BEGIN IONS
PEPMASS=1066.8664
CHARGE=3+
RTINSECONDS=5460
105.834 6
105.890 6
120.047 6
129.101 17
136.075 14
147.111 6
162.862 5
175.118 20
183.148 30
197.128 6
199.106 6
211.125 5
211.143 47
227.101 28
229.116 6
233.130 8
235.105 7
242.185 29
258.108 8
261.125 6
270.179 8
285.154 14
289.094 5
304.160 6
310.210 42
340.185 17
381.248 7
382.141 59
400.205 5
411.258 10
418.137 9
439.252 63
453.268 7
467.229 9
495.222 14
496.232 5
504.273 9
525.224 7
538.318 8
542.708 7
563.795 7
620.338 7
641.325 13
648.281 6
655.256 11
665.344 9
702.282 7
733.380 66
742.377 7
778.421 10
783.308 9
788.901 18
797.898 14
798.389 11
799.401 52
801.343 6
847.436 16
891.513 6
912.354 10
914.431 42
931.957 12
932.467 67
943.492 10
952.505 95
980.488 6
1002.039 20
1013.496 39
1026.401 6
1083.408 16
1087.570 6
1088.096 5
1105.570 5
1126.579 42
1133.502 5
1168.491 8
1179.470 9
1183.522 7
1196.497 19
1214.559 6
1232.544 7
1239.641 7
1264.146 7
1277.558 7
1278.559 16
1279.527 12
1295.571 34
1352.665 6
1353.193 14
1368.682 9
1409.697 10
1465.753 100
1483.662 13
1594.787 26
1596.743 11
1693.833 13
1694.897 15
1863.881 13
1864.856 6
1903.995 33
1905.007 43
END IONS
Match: YAM(+15.99)IC(+57.02)QENGLVPIVEPEILVDGTHSIER
Assignment confidence: 99%
Elemental formula: C139H224N36O46S2
Theoretical neutral mass: 3197.5737 Da
Share of listed intensity explained: 76%
Bond coverage: 24 of 27
Source protein: Fructose-bisphosphate aldolase (AXG93_4324s1250, A0A176VZW8)
Observed mass: 3197.577 Da
Order not shown by the fragments: Y1-A2, P12-I13, S25-I26
Peak labels: 175.118 y1 +R; 304.160 y2 +E; 504.273 y4 +SI; 641.325 y5 +H; 742.377 y6 +T; 799.401 y7 +G; 400.205 y7 2+; 914.431 y8 +D; 1013.496 y9 +V; 1126.579 y10 +L; 563.795 y10 2+; 1239.641 y11 +I; 620.338 y11 2+; 1368.682 y12 +E; 1465.753 y13 +P; 733.380 y13 2+; 1594.787 y14 +E; 797.898 y14 2+; 847.436 y15 2+ +V; 1903.995 y17 +PI; 952.505 y17 2+; 1002.039 y18 2+ +V; 1352.665 y24 2+; 235.105 b2 +YA; 382.141 b3 +M(+15.99); 495.222 b4 +I; 655.256 b5 +C(+57.02); 783.308 b6 +Q; 912.354 b7 +E; 1026.401 b8 +N; 1083.408 b9 +G; 1196.497 b10 +L; 1295.571 b11 +V; 788.901 y14-H2O 2+; 943.492 y17-H2O 2+; 1264.146 y23-NH3 2+; 1179.470 b10-NH3; 1277.558 b11-H2O; 1278.559 b11-NH3; 467.229 a4; 183.148 int PI-CO; 197.128 int VP; 199.106 int EP-CO; 211.143 int PI; 227.101 int EP; 229.116 int VE; 233.130 int M(+15.99)I-CO; 258.108 int QE; 261.125 int M(+15.99)I; 270.179 int GLV; 285.154 int NGL; 289.094 int C(+57.02)Q; 310.210 int LVP; 340.185 int PEI; 418.137 int C(+57.02)QE; 439.252 int PIVE; 453.268 int PEIL; 665.344 int PIVEPE; 136.075 imm Y; 1905.007 y17 M+1

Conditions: The sample originates from Marchantia polymorpha. Sample conditions: run type: fraction series; material: thallus with rhizoids; pooled conditions: Tak-1, Tak-2, Mpfer-1, Mpmri-1; extract: strong cation exchange fractionation; fraction: SCX fraction 6. Digested with trypsin. Mass spectrometer Q Exactive Plus, fragmentation HCD.